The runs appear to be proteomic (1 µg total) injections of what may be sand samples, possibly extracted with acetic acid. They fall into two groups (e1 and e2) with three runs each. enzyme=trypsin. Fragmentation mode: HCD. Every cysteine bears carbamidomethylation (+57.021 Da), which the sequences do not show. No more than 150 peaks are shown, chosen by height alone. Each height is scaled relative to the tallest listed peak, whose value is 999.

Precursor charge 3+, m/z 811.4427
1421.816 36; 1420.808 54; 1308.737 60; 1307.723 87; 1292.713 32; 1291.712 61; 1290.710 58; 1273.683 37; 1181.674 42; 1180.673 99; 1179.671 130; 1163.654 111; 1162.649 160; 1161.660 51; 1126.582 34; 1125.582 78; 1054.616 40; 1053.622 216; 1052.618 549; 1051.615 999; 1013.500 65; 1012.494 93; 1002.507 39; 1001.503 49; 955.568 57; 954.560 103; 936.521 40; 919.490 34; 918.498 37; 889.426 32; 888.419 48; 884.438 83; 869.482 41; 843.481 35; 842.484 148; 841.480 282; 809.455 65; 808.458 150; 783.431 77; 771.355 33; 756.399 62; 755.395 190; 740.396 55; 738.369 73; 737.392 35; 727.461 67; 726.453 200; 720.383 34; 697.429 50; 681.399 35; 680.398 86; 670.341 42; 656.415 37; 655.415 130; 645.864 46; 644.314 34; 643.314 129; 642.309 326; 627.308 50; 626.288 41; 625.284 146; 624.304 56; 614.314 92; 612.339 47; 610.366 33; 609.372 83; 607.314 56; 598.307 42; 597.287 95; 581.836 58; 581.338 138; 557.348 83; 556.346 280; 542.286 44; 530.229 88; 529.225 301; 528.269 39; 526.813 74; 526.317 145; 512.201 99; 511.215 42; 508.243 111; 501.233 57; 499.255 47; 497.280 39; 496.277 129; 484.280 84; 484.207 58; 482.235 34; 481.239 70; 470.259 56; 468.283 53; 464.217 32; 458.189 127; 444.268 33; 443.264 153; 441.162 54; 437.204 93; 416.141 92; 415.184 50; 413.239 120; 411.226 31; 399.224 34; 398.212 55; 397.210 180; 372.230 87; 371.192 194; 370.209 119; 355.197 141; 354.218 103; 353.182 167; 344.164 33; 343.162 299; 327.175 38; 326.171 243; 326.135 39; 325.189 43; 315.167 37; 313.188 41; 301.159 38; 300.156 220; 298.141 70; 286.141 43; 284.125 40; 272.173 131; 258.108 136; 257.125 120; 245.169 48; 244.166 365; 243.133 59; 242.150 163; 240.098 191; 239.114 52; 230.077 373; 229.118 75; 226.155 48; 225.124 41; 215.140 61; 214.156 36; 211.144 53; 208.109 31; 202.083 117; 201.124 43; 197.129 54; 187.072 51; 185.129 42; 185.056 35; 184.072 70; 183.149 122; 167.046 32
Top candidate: NDIDALIEQLQQPLDAVLAQPK
Match confidence: 0.99
Other possibilities: nothing close
Theoretical neutral mass: 2431.2959 Da
Mass error: +4.3 ppm
Explained intensity: 79%
Bond coverage: 18 of 21
Observed mass: 2431.306 Da
Residues the ladder does not order: N1-D2, A19-Q20, P21-K22
Identified fragments: 244.166 (y2), 443.264 (y4), 556.346 (y5), 655.415 (y6), 726.453 (y7), 841.480 (y8), 954.560 (y9), 1051.615 (y10), 526.317 (y10++), 1179.671 (y11), 1307.723 (y12), 1420.808 (y13), 230.077 (b2), 343.162 (b3), 458.189 (b4), 529.225 (b5), 642.309 (b6), 755.395 (b7), 884.438 (b8), 1012.494 (b9), 1125.582 (b10), 226.155 (y2-H2O), 355.197 (y3-NH3), 1161.660 (y11-H2O), 1162.649 (y11-NH3), 581.338 (y11-H2O++), 1290.710 (y12-NH3), 326.135 (b3-NH3), 441.162 (b4-NH3), 511.215 (b5-H2O), 512.201 (b5-NH3), 624.304 (b6-H2O), 625.284 (b6-NH3), 738.369 (b7-NH3), 202.083 (a2), 315.167 (a3), 501.233 (a5), 614.314 (a6), 183.149 (internal PL-CO), 185.129 (internal AL), 187.072 (internal DA), 201.124 (internal DI-CO), 211.144 (internal PL), 214.156 (internal QL-CO), 215.140 (internal IE-CO), 225.124 (internal IE-H2O), 229.118 (internal DI), 240.098 (internal EQ-H2O), 242.150 (internal QL), 243.133 (internal IE), 257.125 (internal QQ), 258.108 (internal EQ), 286.141 (internal DAV), 300.156 (internal IDA), 313.188 (internal LAQ), 326.171 (internal PLD), 353.182 (internal IEQ-H2O), 370.209 (internal QLQ), 371.192 (internal IEQ), 397.210 (internal PLDA), 399.224 (internal LDAV), 413.239 (internal IDAL), 415.184 (internal DIDA), 484.280 (internal LIEQ), 496.277 (internal PLDAV), 499.255 (internal EQLQ), 245.169 (y2 isotope), 301.159 (internal IDA isotope), 327.175 (internal PLD isotope), 344.164 (b3 isotope), 398.212 (internal PLDA isotope), 444.268 (y4 isotope), 497.280 (internal PLDAV isotope), 530.229 (b5 isotope), 557.348 (y5 isotope), 581.836 (y11-H2O++ isotope), 626.288 (b6-NH3 isotope), 643.314 (b6 isotope), 644.314 (b6 2nd isotope), 656.415 (y6 isotope), 727.461 (y7 isotope), 756.399 (b7 isotope), 842.484 (y8 isotope), 843.481 (y8 2nd isotope), 955.568 (y9 isotope), 1013.500 (b9 isotope), 1052.618 (y10 isotope), 1053.622 (y10 2nd isotope), 1126.582 (b10 isotope), 1163.654 (y11-NH3 isotope), 1180.673 (y11 isotope), 1181.674 (y11 2nd isotope), 1291.712 (y12-NH3 isotope), 1292.713 (y12-NH3 2nd isotope), 1308.737 (y12 isotope), 1421.816 (y13 isotope)